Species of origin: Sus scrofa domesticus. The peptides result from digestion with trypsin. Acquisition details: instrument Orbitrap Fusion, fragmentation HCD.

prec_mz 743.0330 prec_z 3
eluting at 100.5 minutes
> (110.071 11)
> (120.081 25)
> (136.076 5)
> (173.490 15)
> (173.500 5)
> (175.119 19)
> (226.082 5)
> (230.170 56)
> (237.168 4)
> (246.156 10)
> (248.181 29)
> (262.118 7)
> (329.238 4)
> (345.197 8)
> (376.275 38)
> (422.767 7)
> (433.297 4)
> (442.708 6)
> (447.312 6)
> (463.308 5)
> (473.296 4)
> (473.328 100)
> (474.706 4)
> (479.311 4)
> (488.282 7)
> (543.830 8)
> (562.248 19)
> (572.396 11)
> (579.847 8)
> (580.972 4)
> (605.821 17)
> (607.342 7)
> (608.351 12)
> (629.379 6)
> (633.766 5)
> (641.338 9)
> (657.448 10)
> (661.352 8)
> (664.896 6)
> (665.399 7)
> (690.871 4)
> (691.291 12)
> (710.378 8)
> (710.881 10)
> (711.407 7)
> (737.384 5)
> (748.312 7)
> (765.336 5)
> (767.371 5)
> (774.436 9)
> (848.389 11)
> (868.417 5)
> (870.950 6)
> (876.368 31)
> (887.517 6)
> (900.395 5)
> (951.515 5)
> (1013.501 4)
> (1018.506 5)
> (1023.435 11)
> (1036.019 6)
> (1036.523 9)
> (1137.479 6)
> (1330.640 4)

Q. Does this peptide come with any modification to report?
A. Yes. On the peptide: a TMT 6/10/11-plex tag on the N-terminus, carbamidomethylation on C2 and a TMT 6/10/11-plex tag on K15.

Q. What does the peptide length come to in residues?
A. The peptide has 15 residues.

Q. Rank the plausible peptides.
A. [+229.1629]-GC[+57.0215]DEGQFNEQNFVPK[+229.1629] (confidence 99%)

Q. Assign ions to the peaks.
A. 120.081 imm. F, 230.170 cleaved tag, 237.168 y2^2, 376.275 y1, 473.328 y2, 562.248 b3, 572.396 y3, 691.291 b4, 748.312 b5, 876.368 b6, 1023.435 b7, 1137.479 b8

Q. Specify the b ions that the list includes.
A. b3, b4, b5, b6, b7 and b8.